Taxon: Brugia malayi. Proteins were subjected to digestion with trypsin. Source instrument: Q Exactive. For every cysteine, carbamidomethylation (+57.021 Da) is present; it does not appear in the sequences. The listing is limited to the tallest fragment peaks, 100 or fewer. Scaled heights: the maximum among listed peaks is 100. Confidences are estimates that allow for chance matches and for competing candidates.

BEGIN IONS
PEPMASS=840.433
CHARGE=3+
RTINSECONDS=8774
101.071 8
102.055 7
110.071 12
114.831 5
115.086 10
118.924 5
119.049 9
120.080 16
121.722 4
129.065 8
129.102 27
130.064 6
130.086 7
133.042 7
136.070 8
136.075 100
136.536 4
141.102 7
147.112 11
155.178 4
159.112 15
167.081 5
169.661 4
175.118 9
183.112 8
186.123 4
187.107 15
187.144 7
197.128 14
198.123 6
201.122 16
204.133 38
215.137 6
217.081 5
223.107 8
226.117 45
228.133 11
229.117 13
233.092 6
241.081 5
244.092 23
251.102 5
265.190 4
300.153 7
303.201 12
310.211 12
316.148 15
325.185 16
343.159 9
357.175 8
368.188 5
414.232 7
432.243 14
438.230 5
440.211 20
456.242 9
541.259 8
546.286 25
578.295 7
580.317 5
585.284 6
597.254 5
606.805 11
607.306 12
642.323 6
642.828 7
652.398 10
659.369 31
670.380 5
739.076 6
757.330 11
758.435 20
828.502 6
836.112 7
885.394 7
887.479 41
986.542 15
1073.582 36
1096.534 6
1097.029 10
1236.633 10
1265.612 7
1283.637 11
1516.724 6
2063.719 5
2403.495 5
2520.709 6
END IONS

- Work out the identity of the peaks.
  Q immonium = 101.071, E immonium = 102.055, internal AG = 129.065, y1-18 = 129.102, y1-17 = 130.086, Y immonium = 136.075, y1 = 147.112, y2-18 = 186.123, y2-17 = 187.107, a2 = 187.144, b2-18 = 197.128, internal PQ-28 = 198.123, internal VE-28 = 201.122, y2 = 204.133, b2 = 215.137, internal DT = 217.081, internal YS-28 = 223.107, internal PQ = 226.117, internal QV = 228.133, internal VE = 229.117, internal YS-18 = 233.092, internal NE = 244.092, internal YS = 251.102, y3 = 303.201, b3-18 = 310.211, internal VDT = 316.148, internal PQV = 325.185, internal QVD = 343.159, internal INE = 357.175, y4-18 = 414.232, y4 = 432.243, internal PQVD = 440.211, internal EVIN = 456.242, internal PQVDT = 541.259, y5 = 546.286, b6 = 652.398, y6 = 659.369, y7 = 758.435, y8 = 887.479, y9 = 986.542, y10 = 1073.582, y21^2 = 1096.534, y21^2 13C = 1097.029, y11 = 1236.633, b13 = 1283.637, b15-17 = 1516.724

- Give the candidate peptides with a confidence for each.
  LTIPQVDTTDAGAYSVEVINEVGK
Confidence: 0.99
Other contenders: nothing close

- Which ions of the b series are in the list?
  b2, b6 and b13.

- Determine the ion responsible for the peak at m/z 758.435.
  m/z 758.435 is identified as y7, representing the last 7 residues (VINEVGK), charge 1+.

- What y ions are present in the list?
  y1, y2, y3, y4, y5, y6, y7, y8, y9, y10, y11 and y21.